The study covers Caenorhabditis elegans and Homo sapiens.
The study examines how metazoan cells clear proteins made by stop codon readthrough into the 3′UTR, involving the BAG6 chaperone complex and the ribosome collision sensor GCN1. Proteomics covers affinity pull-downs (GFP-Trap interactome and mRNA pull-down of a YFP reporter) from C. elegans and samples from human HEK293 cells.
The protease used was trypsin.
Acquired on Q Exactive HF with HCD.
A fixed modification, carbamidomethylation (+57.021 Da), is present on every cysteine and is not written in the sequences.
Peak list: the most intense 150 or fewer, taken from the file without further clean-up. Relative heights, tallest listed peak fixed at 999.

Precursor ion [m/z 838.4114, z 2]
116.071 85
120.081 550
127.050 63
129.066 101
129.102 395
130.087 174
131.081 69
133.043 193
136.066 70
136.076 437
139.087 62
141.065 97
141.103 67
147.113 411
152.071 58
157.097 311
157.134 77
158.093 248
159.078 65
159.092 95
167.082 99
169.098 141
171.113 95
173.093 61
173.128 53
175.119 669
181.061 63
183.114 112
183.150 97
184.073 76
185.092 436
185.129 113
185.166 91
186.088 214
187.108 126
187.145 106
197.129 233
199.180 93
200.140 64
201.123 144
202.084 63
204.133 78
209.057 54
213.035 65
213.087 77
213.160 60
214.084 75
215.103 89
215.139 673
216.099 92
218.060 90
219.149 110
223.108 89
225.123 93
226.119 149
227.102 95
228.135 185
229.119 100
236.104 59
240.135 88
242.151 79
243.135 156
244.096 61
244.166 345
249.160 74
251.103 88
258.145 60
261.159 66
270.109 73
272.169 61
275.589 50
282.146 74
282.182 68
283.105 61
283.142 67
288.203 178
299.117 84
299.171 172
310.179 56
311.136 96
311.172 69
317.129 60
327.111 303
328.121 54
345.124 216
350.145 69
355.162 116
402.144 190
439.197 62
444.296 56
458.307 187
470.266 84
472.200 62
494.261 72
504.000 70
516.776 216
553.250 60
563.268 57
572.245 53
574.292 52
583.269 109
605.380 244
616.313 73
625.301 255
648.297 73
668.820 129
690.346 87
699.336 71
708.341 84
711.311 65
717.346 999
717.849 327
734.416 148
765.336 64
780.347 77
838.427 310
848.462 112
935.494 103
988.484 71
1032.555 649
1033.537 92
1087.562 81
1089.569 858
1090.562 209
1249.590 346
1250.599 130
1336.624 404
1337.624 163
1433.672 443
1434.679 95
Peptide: EIPSCGPSNEFGLIR - 0.99
Molecular formula: C72H114N20O24S
Calculated mass: 1674.8036 Da
Precursor mass error: +2.8 ppm
Matched intensity: 53%
Species: Caenorhabditis elegans
Observed mass: 1674.808 Da
Stretches of unproven order: E1-I2, G12-L13
Annotated peaks: 175.119 = y1; 288.203 = y2; 458.307 = y4; 605.380 = y5; 734.416 = y6; 848.462 = y7; 935.494 = y8; 1032.555 = y9; 516.776 = y9 2+; 1089.569 = y10; 1249.590 = y11; 625.301 = y11 2+; 1336.624 = y12; 668.820 = y12 2+; 1433.672 = y13; 717.346 = y13 2+; 243.135 = b2; 158.093 = y1-NH3; 708.341 = y13-H2O 2+; 225.123 = b2-H2O; 215.139 = a2; 157.097 = int(PS-CO); 167.082 = int(PS-H2O); 171.113 = int(GL); 184.073 = int(SN-H2O); 185.092 = int(PS); 202.084 = int(SN); 218.060 = int(CG); 327.111 = int(PSC-H2O); 345.124 = int(PSC); 402.144 = int(PSCG); 120.081 = imm. F; 133.043 = imm. C(cam); 717.849 = y13 2+ isotope; 1250.599 = y11 isotope; 1337.624 = y12 isotope; 1434.679 = y13 isotope